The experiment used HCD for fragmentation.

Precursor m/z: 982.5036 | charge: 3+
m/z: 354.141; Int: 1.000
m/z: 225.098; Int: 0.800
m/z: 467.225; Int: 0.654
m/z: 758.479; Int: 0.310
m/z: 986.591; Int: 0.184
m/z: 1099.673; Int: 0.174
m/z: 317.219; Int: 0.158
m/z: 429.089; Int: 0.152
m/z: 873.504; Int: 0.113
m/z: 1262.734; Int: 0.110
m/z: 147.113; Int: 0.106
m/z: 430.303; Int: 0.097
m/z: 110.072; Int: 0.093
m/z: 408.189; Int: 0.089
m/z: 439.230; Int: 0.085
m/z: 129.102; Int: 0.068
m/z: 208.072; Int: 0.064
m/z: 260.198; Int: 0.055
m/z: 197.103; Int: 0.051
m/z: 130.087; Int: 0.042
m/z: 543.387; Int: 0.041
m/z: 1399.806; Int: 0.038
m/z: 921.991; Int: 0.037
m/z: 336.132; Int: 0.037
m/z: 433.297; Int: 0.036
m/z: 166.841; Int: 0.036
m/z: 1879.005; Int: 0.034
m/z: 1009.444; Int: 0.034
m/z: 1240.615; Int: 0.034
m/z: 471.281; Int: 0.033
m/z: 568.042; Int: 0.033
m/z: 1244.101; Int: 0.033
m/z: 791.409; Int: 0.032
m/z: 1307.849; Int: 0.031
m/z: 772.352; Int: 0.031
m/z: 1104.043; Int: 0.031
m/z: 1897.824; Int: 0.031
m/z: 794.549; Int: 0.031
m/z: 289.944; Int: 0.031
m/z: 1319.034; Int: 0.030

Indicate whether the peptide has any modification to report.
Yes, it has carbamidomethylation on C6 and deamidation on N19.

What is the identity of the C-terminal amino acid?
K, that is, lysine.

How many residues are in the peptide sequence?
Peptide length = 27 residues.

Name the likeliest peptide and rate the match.
SHELPC[+57.0215]GHTQTVQAHYILN[+0.9840]GGTLLGLK
How sure: secure, 99%

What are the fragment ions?
imm H 110.072, y1-H2O 129.102, y1-NH3 130.087, y1 147.113, a2 197.103, b2 225.098, y2 260.198, y3 317.219, b3-H2O 336.132, b3 354.141, y4 430.303, a4 439.230, b4 467.225, y5 543.387, y8 758.479, y9 873.504, y10 986.591, y11 1099.673, y12 1262.734, y13 1399.806

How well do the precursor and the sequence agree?
By calculation the m/z is 982.5028, which means an error of +0.8 ppm.

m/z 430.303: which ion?
The ion y4 gives the peak at m/z 430.303; it corresponds to the last 4 residues (LGLK), charge 1+.

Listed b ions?
b2, b3 and b4.

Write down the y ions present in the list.
y1, y2, y3, y4, y5, y8, y9, y10, y11, y12 and y13.